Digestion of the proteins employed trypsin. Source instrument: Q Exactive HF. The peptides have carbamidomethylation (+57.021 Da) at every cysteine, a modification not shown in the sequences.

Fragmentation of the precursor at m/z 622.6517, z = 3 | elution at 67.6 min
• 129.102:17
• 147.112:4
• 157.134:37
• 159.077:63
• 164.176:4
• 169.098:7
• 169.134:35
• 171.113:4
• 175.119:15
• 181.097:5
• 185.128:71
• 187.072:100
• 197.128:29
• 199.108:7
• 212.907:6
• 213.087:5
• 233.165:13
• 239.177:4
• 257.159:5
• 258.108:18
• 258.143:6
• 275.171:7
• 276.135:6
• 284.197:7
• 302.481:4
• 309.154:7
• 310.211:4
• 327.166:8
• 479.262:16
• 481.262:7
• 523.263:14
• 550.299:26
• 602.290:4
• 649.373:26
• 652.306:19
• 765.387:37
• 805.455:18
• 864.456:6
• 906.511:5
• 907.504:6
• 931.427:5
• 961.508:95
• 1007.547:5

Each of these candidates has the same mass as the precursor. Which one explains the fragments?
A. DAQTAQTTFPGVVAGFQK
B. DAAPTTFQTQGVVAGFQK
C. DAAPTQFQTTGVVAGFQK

Option C.

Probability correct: 0.99
Explained peaks: {"129.102": "y1-H2O+", "147.112": "y1+", "159.077": "a2+", "187.072": "b2+", "257.159": "y2-H2O+", "258.108": "b3+", "258.143": "y2-NH3+", "275.171": "y2+", "276.135": "internal AGF", "309.154": "internal PTQ-H2O", "327.166": "internal PTQ", "479.262": "y4+", "550.299": "y5+", "602.290": "internal PTQFQ", "649.373": "y6+", "805.455": "y8+", "906.511": "y9+", "1007.547": "y10+"}
Probable second peptide in the scan: ALVPVLEGYQR (2+), giving y1+ 175.119, b2+ 185.128, b3+ 284.197, y4+ 523.263, y5+ 652.306, y6+ 765.387, y7+ 864.456, y8+ 961.508